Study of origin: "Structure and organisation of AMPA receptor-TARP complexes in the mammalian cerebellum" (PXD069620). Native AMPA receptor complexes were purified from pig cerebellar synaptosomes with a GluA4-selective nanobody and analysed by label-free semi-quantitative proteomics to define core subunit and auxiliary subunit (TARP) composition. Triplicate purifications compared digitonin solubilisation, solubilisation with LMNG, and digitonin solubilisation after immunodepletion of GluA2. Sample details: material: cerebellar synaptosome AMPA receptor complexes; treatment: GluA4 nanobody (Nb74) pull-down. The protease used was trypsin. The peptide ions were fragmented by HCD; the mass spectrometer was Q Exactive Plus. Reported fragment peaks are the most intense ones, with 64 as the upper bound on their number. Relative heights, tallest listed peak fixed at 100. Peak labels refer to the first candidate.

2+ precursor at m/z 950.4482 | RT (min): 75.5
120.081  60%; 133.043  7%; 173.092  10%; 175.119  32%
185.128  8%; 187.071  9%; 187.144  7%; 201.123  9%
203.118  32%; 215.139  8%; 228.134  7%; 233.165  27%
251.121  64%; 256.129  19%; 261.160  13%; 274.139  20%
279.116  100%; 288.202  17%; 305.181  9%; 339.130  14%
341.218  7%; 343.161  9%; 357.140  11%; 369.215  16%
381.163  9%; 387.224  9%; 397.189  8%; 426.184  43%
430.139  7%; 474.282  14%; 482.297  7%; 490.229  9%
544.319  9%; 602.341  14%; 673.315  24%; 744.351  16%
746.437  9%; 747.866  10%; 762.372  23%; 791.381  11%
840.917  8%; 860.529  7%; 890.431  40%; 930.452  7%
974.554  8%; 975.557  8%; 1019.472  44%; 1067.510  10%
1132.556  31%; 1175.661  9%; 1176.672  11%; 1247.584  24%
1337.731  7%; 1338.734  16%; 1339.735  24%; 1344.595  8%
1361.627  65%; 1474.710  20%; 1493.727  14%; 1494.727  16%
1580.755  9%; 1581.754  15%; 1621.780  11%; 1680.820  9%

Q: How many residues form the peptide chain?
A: A total of 14 residues.

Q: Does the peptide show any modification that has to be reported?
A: Yes. Mods: carbamidomethylation on C10.

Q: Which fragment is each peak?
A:
175.119: y1
288.202: y2
474.282: y3
602.341: y4
762.372: y5
890.431: y6
1019.472: y7
1132.556: y8
1247.584: y9
1361.627: y10
1474.710: y11
1621.780: y12
279.116: b2
426.184: b3
1344.595: y10-NH3
251.121: a2
228.134: IN internal
233.165: FI-CO internal
261.160: FI internal
343.161: IND internal
490.229: FIND internal
120.081: imm(F)
133.043: imm(C(cam))

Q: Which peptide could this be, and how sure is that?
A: FMFINDLEQC[Carbamidomethyl]QWIR (99%)

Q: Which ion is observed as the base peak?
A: m/z 279.116: b2, the first 2 residues (FM), charge 1+.

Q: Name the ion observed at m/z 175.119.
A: The annotation at m/z 175.119 is y1, which stands for the last residue (R), charge 1+.

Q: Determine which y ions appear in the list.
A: y1, y2, y3, y4, y5, y6, y7, y8, y9, y10, y11 and y12.